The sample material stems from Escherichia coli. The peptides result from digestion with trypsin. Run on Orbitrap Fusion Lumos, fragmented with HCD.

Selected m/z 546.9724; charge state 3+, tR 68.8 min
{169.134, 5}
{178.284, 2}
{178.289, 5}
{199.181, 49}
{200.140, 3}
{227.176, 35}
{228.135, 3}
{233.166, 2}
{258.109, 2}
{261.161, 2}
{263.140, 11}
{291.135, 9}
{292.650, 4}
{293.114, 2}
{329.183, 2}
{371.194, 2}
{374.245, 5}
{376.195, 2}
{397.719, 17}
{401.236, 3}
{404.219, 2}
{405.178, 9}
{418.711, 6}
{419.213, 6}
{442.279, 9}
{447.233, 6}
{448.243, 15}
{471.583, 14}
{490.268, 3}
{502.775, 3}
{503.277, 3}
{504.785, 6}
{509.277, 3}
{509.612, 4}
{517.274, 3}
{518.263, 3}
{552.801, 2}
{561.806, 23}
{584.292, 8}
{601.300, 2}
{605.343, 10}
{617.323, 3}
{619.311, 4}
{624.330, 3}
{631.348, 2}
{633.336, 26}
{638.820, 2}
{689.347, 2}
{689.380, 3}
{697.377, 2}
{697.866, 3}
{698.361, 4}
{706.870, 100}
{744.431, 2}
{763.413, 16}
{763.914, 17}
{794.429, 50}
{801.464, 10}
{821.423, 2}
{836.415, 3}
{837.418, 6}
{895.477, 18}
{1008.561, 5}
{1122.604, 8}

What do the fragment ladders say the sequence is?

The precursor has m/z 546.9724 and charge 3+, which gives a neutral mass of 1637.895 Da.

y series, C-terminal end first, starting from the mass of water plus a proton (19.018):
y ion 376.195: +357.177 = residues left unassigned
y ion 447.233: +71.038 = A
y ion 584.292: +137.059 = H
y ion 697.377: +113.085 = L/I
y ion 794.429: +97.052 = P
y ion 895.477: +101.048 = T
y ion 1008.561: +113.084 = L/I
y ion 1122.604: +114.043 = N
From the last y ion up to MH+: 516.30 = residues left unassigned

b series, read from the N-terminus, starting from a proton (1.007):
b2 227.176: +226.169 = a mass that would fit L/I + L/I
b3 374.245: +147.069 = F
b5 631.348: +257.103 = tentatively A + W, or C(+57.02) + P, or E + Q, order unknown
b6 744.431: +113.083 = L/I

From b 374.245, y 1122.604 and the neutral mass: 143.06 = E(+14.02)

Result: [226.169 Da]FE(+14.02)NLTPLHA[357.177 Da], incomplete where a mass is shown. Any L could be I.

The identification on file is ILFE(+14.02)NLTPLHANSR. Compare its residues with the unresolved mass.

- IL: calculated 226.168, observed 226.169
- NSR: calculated 357.176, observed 357.177
Calculated mass 1637.889 Da; observed 1637.895 Da.

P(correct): 90%
Peak annotations:
  376.195 y3
  447.233 y4
  584.292 y5
  292.650 y5++
  697.377 y6
  794.429 y7
  397.719 y7++
  895.477 y8
  448.243 y8++
  1008.561 y9
  504.785 y9++
  1122.604 y10
  561.806 y10++
  633.336 y11++
  706.870 y12++
  471.583 y12+++
  763.413 y13++
  509.277 y13+++
  227.176 b2
  374.245 b3
  631.348 b5
  744.431 b6
  689.380 b12++
  552.801 y10-H2O++
  624.330 y11-H2O++
  697.866 y12-H2O++
  698.361 y12-NH3++
  199.181 a2
  200.140 internal-NL-CO
  228.135 internal-NL
  233.166 internal-LF-CO
  258.109 internal-E(+14.02)N
  261.161 internal-LF
  263.140 internal-FE(+14.02)-CO
  291.135 internal-FE(+14.02)
  329.183 internal-NLT
  371.194 internal-E(+14.02)NL
  404.219 internal-LFE(+14.02)
  405.178 internal-FE(+14.02)N
  518.263 internal-LFE(+14.02)N
  509.612 y13+++ M+1
  763.914 y13++ M+1